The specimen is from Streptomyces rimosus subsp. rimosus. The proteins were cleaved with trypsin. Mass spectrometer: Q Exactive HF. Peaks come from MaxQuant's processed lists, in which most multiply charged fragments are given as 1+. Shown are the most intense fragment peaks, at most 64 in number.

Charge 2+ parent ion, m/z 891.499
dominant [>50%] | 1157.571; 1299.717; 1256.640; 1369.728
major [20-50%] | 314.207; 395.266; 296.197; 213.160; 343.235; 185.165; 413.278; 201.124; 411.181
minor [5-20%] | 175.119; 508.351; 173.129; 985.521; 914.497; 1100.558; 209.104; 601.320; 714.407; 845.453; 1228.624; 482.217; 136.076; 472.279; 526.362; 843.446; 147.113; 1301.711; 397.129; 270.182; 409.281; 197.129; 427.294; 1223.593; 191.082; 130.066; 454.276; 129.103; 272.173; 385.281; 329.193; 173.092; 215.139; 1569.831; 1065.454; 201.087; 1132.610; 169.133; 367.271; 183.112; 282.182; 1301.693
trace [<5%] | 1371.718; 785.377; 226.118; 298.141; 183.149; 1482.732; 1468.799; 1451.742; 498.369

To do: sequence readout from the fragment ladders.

The precursor sits at m/z 891.499 with charge 2+, so the neutral mass is 1780.983 Da.

y series, read from the C-terminus, beginning at water plus a proton (19.018):
y1 147.113: +128.095 = K
y3 343.235: +196.122 = a gap that may be P + V (this step gives no order)
y4 472.279: +129.044 = E
y5 601.320: +129.041 = E
y6 714.407: +113.087 = L/I
y7 843.446: +129.039 = E
y8 914.497: +71.051 = A
y9 985.521: +71.024 = A
y10 1100.558: +115.037 = D
y11 1157.571: +57.013 = G
y12 1256.640: +99.069 = V
y13 1369.728: +113.088 = L/I
y14 1468.799: +99.071 = V
y15 1569.831: +101.032 = T
Going from the last y ion to the whole peptide (MH+): 212.16 = a gap that may be L/I + V (this step gives no order)

b ladder (N-terminus first), start = proton (1.007):
b2 213.160: +212.153 = a gap that may be L/I + V (this step gives no order)
b3 314.207: +101.047 = T
b4 413.278: +99.071 = V
b5 526.362: +113.084 = L/I

Result: {212.153}TVLVGDAAELEE{196.122}K, incomplete where a mass is shown. Each L may be isoleucine.

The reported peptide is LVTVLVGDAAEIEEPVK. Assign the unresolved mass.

Gap 212.153 -> LV (212.152)
Gap 196.122 -> PV (196.121)
The peptide's calculated mass is 1780.982 Da.

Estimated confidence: secure, 99%
Labelled peaks: [(129.10, "y1-H2O"), (147.11, "y1"), (169.13, "int(PV-CO)"), (173.09, "int(AE-CO)"), (173.13, "int(VT-CO)"), (183.11, "int(VT-H2O)"), (185.17, "a2"), (197.13, "int(PV)"), (201.09, "int(AE)"), (201.12, "int(VT)"), (213.16, "b2"), (270.18, "int(LVG)"), (296.20, "b3-H2O"), (314.21, "b3"), (343.24, "y3"), (385.28, "a4"), (395.27, "b4-H2O"), (413.28, "b4"), (472.28, "y4"), (498.37, "a5"), (508.35, "b5-H2O"), (526.36, "b5"), (601.32, "y5"), (714.41, "y6"), (843.45, "y7"), (914.50, "y8"), (985.52, "y9"), (1100.56, "y10"), (1157.57, "y11"), (1256.64, "y12"), (1369.73, "y13"), (1468.80, "y14"), (1569.83, "y15")]